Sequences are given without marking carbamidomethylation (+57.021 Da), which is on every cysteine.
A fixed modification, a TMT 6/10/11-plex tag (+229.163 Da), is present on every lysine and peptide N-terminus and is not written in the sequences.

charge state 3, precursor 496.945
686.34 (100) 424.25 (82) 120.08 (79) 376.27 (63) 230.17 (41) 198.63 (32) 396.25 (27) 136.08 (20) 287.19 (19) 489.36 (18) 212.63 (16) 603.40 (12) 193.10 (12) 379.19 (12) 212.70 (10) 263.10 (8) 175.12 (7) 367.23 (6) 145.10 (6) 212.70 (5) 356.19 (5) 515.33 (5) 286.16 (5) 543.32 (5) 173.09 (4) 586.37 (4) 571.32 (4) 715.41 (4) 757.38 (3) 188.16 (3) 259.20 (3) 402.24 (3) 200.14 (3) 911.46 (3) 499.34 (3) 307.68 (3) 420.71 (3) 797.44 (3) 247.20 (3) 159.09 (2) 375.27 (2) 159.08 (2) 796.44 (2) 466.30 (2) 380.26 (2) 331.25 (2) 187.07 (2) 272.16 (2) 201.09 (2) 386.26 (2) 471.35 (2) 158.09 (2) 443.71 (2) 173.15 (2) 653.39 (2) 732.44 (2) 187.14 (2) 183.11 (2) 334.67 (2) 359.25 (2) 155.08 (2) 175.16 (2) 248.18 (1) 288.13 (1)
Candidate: GHFDAENIK, probability 0.99
PTMs: only the fixed ones
Molecular formula: C61[13C]8H107N15[15N]2O19
Calculated monoisotopic mass: 1487.8138 Da
Intensity explained: 76%
Bond coverage: 8 of 8
Measured neutral mass: 1487.813 Da
Termini: one end was not made by the enzyme
Stretches of unproven order: none
What each peak is:
120.08  immonium F
159.08  internal-DA-CO
173.09  internal-AE-CO
187.07  internal-DA
201.09  internal-AE
212.63  b2++
230.17  cleaved tag
259.20  a1
263.10  internal-FD
286.16  b3++
287.19  b1
334.67  b4-H2O++
359.25  y1-NH3
376.27  y1
379.19  b5++
396.25  a2
402.24  y5++
424.25  b2
443.71  b6++
471.35  y2-H2O
489.36  y2
543.32  a3
571.32  b3
586.37  y3-NH3
603.40  y3
686.34  b4
715.41  y4-NH3
732.44  y4
757.38  b5

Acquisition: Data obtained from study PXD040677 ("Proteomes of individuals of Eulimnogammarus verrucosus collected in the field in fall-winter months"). Recorded for this sample: organism: Eulimnogammarus verrucosus; material: whole body; setting: lake littoral, field collected. Protein digestion was performed with trypsin. Data acquired on Q Exactive HF. Where isotope peaks gave a fragment's charge, it was converted to its singly charged m/z.